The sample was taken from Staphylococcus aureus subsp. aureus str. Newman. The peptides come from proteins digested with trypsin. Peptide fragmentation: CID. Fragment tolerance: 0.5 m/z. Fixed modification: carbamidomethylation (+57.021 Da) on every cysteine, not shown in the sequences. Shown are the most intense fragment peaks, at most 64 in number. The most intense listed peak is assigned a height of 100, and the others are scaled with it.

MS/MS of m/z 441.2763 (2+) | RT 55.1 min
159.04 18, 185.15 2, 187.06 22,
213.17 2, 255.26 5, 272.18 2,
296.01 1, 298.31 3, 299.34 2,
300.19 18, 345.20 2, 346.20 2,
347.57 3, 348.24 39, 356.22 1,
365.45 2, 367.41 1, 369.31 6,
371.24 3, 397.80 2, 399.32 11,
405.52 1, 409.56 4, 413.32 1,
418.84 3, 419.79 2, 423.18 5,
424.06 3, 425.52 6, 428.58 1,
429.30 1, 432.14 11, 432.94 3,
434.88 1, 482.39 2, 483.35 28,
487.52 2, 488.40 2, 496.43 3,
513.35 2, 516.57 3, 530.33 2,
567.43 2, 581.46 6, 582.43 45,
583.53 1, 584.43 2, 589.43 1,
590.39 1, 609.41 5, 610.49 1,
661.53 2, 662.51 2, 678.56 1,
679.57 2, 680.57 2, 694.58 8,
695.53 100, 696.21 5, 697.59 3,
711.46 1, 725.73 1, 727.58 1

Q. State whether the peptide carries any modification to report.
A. Yes, list a heavy SILAC label on R8.

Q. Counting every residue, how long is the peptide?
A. 8 residues in total.

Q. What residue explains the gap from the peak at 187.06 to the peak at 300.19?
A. The gap equals 113.13 and corresponds to leucine or isoleucine (L/I), which has a residue mass of 113.08.

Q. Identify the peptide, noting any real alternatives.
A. SVIVNALR(+10), probability 99%

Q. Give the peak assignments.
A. 695.53 (y_6), 582.43 (y_5), 348.24 (y_6 2+), 483.35 (y_4), 187.06 (b_2), 159.04 (a_2), 300.19 (b_3), 432.14 (precursor-H2O 2+), 399.32 (b_4), 369.31 (y_3), 298.31 (y_2), 697.59 (b_7), 496.43 (b_5-NH3), 185.15 (y_1), 567.43 (b_6-NH3), 583.53 (y_5 iso1)

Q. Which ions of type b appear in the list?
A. b2, b3, b4 and b7.

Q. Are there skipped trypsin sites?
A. None.